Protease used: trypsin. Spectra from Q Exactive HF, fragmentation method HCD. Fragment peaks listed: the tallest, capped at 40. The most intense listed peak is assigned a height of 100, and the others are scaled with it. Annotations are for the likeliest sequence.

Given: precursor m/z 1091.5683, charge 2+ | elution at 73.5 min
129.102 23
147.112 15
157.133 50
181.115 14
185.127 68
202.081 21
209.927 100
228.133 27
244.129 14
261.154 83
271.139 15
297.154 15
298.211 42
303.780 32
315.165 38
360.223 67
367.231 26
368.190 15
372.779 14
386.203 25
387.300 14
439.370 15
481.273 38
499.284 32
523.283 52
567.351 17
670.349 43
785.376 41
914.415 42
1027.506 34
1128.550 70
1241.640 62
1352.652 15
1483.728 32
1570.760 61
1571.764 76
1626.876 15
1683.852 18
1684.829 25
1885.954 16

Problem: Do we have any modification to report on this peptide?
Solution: No, nothing to report.

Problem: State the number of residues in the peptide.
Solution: Residues: 19.

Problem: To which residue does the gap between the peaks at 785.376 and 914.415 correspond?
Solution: That is a gap of 129.039, so it matches glutamate (E) (residue mass 129.043).

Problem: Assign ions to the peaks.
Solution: y1 +K at 147.112 | y2 +N at 261.154 | y3 +V at 360.223 | y4 +Y at 523.283 | y5 +F at 670.349 | y6 +D at 785.376 | y7 +E at 914.415 | y8 +L at 1027.506 | y9 +T at 1128.550 | y10 +L at 1241.640 | y12 +NQ at 1483.728 | y13 +S at 1570.760 | y14 +L at 1683.852 | b2 +AI at 185.127 | b3 +I at 298.211 | b5 +NS at 499.284 | y1-H2O at 129.102 | y2-NH3 at 244.129 | y11-NH3 at 1352.652 | b5-H2O at 481.273 | a2 at 157.133 | NS internal at 202.081 | IN internal at 228.133 | INS-H2O internal at 297.154 | INS internal at 315.165 | y13 isotope at 1571.764

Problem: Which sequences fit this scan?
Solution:
* AIINSLSNQLTLEDFYVNK: 99%